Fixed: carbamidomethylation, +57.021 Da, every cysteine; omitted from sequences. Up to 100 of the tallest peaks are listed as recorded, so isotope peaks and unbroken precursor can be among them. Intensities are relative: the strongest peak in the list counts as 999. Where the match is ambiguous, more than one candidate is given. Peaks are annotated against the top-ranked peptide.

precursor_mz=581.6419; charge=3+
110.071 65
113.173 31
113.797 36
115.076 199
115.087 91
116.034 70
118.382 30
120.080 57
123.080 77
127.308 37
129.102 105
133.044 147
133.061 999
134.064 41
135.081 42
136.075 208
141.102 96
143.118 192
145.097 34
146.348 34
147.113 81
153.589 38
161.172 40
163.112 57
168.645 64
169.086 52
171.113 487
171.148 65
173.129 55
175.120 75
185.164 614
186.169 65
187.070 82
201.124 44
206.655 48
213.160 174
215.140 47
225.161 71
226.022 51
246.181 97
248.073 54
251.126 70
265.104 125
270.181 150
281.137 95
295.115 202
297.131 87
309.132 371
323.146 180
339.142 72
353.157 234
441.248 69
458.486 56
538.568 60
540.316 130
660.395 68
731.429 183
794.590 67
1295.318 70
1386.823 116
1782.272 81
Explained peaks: 129.102 y1-18, 133.044 C(cam) immonium, 143.118 a2, 147.113 y1, 171.113 b2, 246.181 y2, 270.181 b3, 540.316 b7, 660.395 y6, 731.429 y7
Likeliest peptide: VAVVGGGPAGSCAAETLVK 90%
PTMs: only the fixed ones | Formula: C74H127N21O25S | Precursor error: +0.3 ppm | Taxon: Synechococcus elongatus | Residues the ladder does not order: V1-A2, V4-G7, P8-C12, A14-L17

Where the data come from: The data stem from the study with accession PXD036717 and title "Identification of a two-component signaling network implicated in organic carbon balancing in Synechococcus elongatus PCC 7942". The sample originates from Synechococcus elongatus PCC 7942 = FACHB-805. Sample conditions: strain: PCC 7942; material: cells; genotype: sucrose export strain (CscB-SPS); extract: streptavidin-enriched biotinylated proteins; comparison: ManS-APEX2 bait versus parent strain without fusion. Digestion enzyme: trypsin. The measurements were made on Q Exactive. These are deconvoluted peaks, so an ion of higher charge, the precursor included, can appear at its 1+ m/z.